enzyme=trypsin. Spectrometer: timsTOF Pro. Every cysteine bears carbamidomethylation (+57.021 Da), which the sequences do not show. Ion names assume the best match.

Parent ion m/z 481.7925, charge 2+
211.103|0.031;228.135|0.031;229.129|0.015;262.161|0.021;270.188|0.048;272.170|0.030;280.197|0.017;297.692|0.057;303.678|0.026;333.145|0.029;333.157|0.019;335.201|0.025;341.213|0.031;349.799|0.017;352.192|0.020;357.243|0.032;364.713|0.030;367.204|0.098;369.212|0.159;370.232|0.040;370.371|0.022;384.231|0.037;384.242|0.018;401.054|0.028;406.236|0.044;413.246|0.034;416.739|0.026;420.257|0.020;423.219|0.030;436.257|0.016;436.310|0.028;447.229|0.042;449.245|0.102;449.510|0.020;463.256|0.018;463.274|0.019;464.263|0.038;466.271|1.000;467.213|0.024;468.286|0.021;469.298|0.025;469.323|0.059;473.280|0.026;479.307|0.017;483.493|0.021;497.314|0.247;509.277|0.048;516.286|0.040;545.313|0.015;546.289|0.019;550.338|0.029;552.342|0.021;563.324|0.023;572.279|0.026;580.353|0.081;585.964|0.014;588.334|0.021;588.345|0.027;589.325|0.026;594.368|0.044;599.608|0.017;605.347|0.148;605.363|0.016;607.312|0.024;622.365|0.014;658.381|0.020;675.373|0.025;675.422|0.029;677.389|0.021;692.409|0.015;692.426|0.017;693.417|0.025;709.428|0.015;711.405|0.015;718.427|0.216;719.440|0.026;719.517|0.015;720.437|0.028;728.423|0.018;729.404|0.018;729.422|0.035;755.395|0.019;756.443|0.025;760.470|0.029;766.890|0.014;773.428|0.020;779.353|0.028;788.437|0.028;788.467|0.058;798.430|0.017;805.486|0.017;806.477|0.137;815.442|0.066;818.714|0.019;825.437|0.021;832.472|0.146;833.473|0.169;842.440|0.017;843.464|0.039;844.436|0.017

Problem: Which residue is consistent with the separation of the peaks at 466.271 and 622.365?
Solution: Between the peaks lies a gap of 156.094, matching arginine (R), for which the residue mass is 156.101.

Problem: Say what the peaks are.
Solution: 272.170 y2; 466.271 y4; 622.365 y5; 228.135 b2; 341.213 b3; 497.314 b4; 594.368 b5; 297.692 b5^2; 788.467 b7; 352.192 y3-NH3; 449.245 y4-NH3; 605.347 y5-NH3; 718.427 y6-NH3; 832.472 y7-NH3; 416.739 y7-NH3^2; 211.103 b2-NH3; 479.307 b4-H2O; 469.323 a4; 473.280 precursor-NH3^2; 270.188 int. IR; 384.231 int. NIR

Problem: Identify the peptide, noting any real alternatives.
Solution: LNIRPPPR (good, 95%)

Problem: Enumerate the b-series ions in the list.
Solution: b2, b3, b4, b5 and b7.